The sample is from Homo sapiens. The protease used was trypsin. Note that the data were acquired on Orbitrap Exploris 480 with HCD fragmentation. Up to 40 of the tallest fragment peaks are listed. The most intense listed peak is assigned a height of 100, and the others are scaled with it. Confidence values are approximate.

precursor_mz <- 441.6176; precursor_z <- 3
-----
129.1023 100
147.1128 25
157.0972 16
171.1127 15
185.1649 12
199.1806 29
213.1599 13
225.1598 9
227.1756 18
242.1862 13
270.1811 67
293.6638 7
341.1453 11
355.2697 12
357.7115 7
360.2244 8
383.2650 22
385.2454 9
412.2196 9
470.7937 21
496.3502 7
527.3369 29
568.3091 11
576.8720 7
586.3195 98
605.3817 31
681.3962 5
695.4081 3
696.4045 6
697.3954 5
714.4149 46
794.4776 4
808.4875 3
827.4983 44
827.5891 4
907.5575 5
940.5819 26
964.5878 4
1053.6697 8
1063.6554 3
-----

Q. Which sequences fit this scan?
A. LGVLLLKPENVK (99%)

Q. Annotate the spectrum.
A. {"y1+": 147.1128, "y3+": 360.2244, "y5+": 586.3195, "y5++": 293.6638, "y6+": 714.4149, "y6++": 357.7115, "y7+": 827.4983, "y8+": 940.5819, "y8++": 470.7937, "y9+": 1053.6697, "y9++": 527.3369, "y10++": 576.8720, "y11++": 605.3817, "b2+": 171.1127, "b3+": 270.1811, "b4+": 383.2650, "b5+": 496.3502, "y1-H2O+": 129.1023, "y5-H2O+": 568.3091, "y6-H2O+": 696.4045, "a3+": 242.1862, "a4+": 355.2697, "int(GV)": 157.0972, "int(VL-CO)": 185.1649, "int(LL-CO)": 199.1806, "int(VL)": 213.1599, "int(LL)": 227.1756, "int(PEN)": 341.1453}

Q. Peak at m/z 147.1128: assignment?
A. m/z 147.1128, ion y1+, the last residue (K), charge 1+.

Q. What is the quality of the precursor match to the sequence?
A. -1.8 ppm, based on a calculated m/z of 441.6184.